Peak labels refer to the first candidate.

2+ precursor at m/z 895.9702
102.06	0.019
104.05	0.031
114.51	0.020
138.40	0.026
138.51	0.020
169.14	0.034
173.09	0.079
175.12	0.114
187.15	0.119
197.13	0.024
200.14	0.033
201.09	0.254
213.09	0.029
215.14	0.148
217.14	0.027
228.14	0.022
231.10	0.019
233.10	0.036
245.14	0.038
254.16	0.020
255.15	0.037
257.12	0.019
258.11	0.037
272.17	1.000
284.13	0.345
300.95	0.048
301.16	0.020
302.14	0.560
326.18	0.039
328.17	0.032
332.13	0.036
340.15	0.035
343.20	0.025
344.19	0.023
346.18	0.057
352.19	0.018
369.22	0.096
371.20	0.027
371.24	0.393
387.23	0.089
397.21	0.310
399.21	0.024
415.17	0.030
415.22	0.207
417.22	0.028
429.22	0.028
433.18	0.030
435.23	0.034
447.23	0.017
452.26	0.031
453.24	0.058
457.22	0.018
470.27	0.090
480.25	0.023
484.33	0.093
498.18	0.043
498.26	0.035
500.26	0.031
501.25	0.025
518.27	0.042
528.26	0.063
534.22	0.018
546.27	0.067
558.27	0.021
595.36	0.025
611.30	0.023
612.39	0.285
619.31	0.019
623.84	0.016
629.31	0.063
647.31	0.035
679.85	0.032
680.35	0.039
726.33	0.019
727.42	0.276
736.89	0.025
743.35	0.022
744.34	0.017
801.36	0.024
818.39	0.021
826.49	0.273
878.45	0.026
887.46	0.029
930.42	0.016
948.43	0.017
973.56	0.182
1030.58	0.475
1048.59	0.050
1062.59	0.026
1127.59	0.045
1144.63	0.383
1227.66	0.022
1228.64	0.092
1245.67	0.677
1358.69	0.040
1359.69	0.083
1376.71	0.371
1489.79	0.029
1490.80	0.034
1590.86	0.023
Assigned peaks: 175.12 -> y1 +R; 272.17 -> y2 +P; 371.24 -> y3 +V; 484.33 -> y4 +I; 612.39 -> y5 +Q; 727.42 -> y6 +D; 826.49 -> y7 +V; 973.56 -> y8 +F; 1030.58 -> y9 +G; 1144.63 -> y10 +N; 1245.67 -> y11 +T; 1376.71 -> y12 +M; 1489.79 -> y13 +L; 1590.86 -> y14 +T; 201.09 -> b2 +AE; 302.14 -> b3 +T; 415.22 -> b4 +L; 546.27 -> b5 +M; 647.31 -> b6 +T; 818.39 -> b8 +NG; 254.16 -> y2-H2O; 255.15 -> y2-NH3; 595.36 -> y5-NH3; 1227.66 -> y11-H2O; 1228.64 -> y11-NH3; 1359.69 -> y12-NH3; 679.85 -> y12-H2O 2+; 680.35 -> y12-NH3 2+; 736.89 -> y13-NH3 2+; 284.13 -> b3-H2O; 397.21 -> b4-H2O; 528.26 -> b5-H2O; 629.31 -> b6-H2O; 743.35 -> b7-H2O; 744.34 -> b7-NH3; 801.36 -> b8-NH3; 173.09 -> a2; 387.23 -> a4; 518.27 -> a5; 887.46 -> prec-NH3 2+; 169.14 -> VP-CO internal; 187.15 -> TL-CO internal; 197.13 -> VP internal; 213.09 -> ET-H2O internal; 215.14 -> TL internal; 217.14 -> LM-CO internal; 231.10 -> ET internal; 233.10 -> MT internal; 245.14 -> LM internal; 326.18 -> ETL-H2O internal; 328.17 -> TLM-H2O internal; 344.19 -> ETL internal; 346.18 -> TLM internal; 447.23 -> TLMT internal; 102.06 -> Imm-E; 104.05 -> Imm-M; 1490.80 -> y13 isotope
Proposed sequence: AETLMTNGFVDQIVPR (99%)
Formula: C78H127N21O25S | Error: +12.6 ppm | Intensity explained: 85% | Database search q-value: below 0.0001

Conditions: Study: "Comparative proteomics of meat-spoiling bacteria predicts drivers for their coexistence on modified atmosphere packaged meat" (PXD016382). Experimental condition: material: bacterial cells; medium: meat simulation medium; time: exponential growth phase. Proteins were digested with trypsin. Note that the data were acquired on Q Exactive HF-X with HCD fragmentation.